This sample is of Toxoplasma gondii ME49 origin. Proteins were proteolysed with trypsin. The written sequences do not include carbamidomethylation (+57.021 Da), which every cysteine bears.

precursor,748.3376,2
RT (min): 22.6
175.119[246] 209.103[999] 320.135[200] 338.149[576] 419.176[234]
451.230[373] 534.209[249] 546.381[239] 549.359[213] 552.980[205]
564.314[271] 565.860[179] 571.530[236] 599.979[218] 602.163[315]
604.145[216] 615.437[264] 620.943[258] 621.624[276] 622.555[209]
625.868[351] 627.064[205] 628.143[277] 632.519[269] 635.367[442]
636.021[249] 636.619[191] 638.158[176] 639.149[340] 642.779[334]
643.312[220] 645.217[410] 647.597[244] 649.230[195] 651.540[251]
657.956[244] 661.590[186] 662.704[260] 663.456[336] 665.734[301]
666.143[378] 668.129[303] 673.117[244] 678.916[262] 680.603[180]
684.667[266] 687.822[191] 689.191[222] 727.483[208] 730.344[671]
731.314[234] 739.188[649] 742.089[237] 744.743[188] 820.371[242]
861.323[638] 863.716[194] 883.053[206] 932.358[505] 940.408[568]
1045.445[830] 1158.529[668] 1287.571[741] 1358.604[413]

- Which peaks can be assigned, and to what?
  175.12 [y1] | 209.10 [b2] | 320.14 [b3-H2O] | 338.15 [b3] | 451.23 [b4] | 564.31 [b5] | 861.32 [y7] | 932.36 [y8] | 1045.45 [y9] | 1158.53 [y10] | 1287.57 [y11] | 1358.60 [y12]

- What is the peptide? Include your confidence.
    HAEILAPDDDEDR (secure, 99%)

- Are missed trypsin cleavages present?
  The peptide contains none.